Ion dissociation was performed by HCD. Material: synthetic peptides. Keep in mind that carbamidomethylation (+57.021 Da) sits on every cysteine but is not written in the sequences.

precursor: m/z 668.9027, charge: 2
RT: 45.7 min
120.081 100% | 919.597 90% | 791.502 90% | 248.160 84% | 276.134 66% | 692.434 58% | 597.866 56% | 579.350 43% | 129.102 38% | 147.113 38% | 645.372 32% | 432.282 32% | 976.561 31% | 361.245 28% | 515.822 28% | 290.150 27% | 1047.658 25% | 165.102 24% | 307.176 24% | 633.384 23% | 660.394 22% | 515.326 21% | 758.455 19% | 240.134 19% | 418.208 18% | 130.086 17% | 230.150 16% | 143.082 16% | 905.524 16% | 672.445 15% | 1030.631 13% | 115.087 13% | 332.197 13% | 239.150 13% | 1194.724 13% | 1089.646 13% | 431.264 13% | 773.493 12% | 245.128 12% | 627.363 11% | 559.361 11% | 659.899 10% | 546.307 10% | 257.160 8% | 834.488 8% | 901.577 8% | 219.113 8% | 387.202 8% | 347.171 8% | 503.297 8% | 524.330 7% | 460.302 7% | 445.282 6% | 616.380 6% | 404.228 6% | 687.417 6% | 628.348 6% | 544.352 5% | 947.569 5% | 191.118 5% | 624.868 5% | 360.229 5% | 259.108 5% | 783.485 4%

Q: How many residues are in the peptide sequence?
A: Its length is 12 residues.

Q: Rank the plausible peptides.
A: AAFQKVLFALTK
Conf.: 0.99
Lower-ranked matches: none close

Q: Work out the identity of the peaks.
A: 115.09: a2+, 120.08: immonium F, 129.10: y1-H2O+, 130.09: y1-NH3+, 143.08: b2+, 147.11: y1+, 191.12: internal AF-CO, 219.11: internal AF, 230.15: y2-H2O+, 248.16: y2+, 257.16: internal QK, 276.13: internal FQ, 290.15: b3+, 332.20: internal LFA, 347.17: internal AFQ, 360.23: internal VLF, 361.25: y3+, 404.23: internal FQK, 418.21: b4+, 431.26: internal VLFA, 432.28: y4+, 445.28: internal LFAL, 460.30: y8++, 503.30: internal FQKV, 515.33: y9-H2O++, 515.82: y9-NH3++, 524.33: y9++, 546.31: b5+, 579.35: y5+, 597.87: y10++, 624.87: y11-NH3++, 627.36: b6-H2O+, 628.35: b6-NH3+, 633.38: y11++, 645.37: b6+, 659.90: precursor-H2O++, 660.39: precursor-NH3++, 692.43: y6+, 758.46: b7+, 773.49: y7-H2O+, 791.50: y7+, 905.52: b8+, 919.60: y8+, 976.56: b9+, 1030.63: y9-NH3+, 1047.66: y9+, 1089.65: b10+, 1194.72: y10+

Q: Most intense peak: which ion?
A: Assignment for m/z 120.081: immonium F, i.e. the immonium ion of phenylalanine.

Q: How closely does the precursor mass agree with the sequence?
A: Since the calculated m/z is 668.9030, the error works out to -0.5 ppm.

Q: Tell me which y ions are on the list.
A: y1, y2, y3, y4, y5, y6, y7, y8, y9, y10 and y11.

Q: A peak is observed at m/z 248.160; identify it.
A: For m/z 248.160, the assignment is y2+: the last 2 residues (TK), charge 1+.